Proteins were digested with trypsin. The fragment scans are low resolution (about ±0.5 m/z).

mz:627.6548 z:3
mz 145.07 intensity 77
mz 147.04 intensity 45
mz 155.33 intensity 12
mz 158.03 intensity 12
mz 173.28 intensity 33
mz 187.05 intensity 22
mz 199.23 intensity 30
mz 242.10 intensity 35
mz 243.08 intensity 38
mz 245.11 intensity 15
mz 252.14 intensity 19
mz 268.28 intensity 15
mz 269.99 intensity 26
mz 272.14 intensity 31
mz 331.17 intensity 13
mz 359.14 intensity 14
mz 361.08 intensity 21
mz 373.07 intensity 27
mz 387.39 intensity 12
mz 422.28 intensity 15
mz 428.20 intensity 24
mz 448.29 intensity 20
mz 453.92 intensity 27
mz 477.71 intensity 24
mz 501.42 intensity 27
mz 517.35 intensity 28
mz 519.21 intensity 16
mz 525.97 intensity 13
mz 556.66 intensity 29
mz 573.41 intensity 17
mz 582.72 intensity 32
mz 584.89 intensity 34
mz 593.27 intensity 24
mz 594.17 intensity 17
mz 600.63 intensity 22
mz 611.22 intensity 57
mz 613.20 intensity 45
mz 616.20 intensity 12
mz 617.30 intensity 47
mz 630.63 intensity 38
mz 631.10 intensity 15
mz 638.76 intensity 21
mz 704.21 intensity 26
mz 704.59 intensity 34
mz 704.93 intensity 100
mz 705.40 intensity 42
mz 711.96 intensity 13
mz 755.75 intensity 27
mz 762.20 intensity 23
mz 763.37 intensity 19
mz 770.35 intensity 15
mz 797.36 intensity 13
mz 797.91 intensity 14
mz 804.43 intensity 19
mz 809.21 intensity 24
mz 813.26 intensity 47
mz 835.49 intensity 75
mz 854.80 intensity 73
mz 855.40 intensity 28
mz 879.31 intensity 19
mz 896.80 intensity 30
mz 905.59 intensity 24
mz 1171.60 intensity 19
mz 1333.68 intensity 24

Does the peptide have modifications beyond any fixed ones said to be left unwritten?
No, none.

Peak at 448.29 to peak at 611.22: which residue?
The separation is 162.93, consistent with tyrosine (Y) at residue mass 163.06.

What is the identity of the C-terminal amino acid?
The residue is arginine (R).

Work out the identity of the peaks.
361.08 y3 | 448.29 y4 | 611.22 y5 | 809.21 y7 | 453.92 y8^2+ | 582.72 y10^2+ | 630.63 y11^2+ | 704.59 y12^2+ | 762.20 y13^2+ | 797.91 y14^2+ | 854.80 y15^2+ | 905.59 y16^2+ | 173.28 b2 | 359.14 b4 | 1171.60 b11 | 158.03 y1-NH3 | 245.11 y2-NH3 | 573.41 y10-H2O^2+ | 145.07 a2 | 331.17 a4 | 593.27 y5-H2O or a6

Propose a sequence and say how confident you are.
* ATDADFPRTPVVYSVSR - 99%

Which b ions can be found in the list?
b2, b4 and b11.